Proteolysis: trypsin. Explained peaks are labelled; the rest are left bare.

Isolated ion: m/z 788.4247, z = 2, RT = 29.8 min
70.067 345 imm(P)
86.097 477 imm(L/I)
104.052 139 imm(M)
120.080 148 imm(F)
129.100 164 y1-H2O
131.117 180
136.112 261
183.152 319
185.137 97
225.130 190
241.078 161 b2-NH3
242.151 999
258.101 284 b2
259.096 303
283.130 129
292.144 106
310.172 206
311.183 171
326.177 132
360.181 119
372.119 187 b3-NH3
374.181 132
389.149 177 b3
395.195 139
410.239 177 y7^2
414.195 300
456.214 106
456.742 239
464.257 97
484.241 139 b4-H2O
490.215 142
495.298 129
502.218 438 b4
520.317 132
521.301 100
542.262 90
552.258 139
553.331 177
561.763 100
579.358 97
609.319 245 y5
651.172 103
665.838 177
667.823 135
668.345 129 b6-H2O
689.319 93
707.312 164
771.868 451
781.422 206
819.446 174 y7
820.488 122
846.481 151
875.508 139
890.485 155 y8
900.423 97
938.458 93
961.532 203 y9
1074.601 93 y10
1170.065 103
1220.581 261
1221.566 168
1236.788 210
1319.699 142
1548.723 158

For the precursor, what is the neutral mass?
1574.835 Da, from (m/z − 1.00728) × 2.

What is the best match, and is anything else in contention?
QEMLIAAPLDLSFK (0.99)

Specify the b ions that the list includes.
b2, b3 and b4.

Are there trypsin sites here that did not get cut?
Missed sites: 0.